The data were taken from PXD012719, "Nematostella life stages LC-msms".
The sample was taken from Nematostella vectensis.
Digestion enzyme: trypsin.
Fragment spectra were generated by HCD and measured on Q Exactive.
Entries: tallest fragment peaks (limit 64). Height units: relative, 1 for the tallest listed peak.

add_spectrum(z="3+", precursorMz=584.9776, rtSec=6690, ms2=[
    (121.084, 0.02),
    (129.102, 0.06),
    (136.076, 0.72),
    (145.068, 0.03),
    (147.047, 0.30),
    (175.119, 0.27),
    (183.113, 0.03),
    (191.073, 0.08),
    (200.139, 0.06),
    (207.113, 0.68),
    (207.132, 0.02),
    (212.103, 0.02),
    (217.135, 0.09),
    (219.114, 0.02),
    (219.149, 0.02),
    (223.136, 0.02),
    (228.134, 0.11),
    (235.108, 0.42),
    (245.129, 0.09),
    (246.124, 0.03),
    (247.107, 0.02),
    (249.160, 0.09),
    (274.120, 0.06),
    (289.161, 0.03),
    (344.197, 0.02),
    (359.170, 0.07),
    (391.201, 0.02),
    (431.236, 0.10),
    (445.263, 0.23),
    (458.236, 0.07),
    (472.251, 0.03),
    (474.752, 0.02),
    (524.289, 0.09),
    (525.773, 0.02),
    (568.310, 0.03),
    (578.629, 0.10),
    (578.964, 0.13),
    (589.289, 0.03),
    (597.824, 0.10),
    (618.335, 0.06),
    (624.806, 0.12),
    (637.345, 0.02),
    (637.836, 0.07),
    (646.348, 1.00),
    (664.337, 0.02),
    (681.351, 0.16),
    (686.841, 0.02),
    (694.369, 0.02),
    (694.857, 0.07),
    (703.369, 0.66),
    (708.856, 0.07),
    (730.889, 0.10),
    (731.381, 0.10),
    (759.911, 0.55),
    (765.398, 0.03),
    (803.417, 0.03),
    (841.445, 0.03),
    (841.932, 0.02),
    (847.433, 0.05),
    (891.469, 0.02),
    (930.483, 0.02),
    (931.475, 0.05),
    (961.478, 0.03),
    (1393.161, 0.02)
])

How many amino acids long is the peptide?
Peptide length = 15 residues.

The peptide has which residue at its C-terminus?
Arginine (R).

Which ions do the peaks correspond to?
y1 at 175.119; y4 at 445.263; y4²⁺ at 223.136; y8²⁺ at 474.752; y9²⁺ at 524.289; y10²⁺ at 597.824; y11²⁺ at 646.348; y12²⁺ at 703.369; y13²⁺ at 759.911; y14²⁺ at 841.445; b2 at 235.108; y7-NH3 at 803.417; y8-H2O at 930.483; y8-NH3 at 931.475; y11-H2O²⁺ at 637.345; y11-NH3²⁺ at 637.836; y12-H2O²⁺ at 694.369; y12-NH3²⁺ at 694.857; a2 at 207.113; internal-IN-CO at 200.139; internal-NP at 212.103; internal-PF-CO at 217.135; internal-IN at 228.134; internal-PF at 245.129; internal-PFV at 344.197; internal-NPF at 359.170; internal-NPFV at 458.236; imm(Y) at 136.076

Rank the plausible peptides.
1. AYINPFVQFIDGGRR (confidence 99%)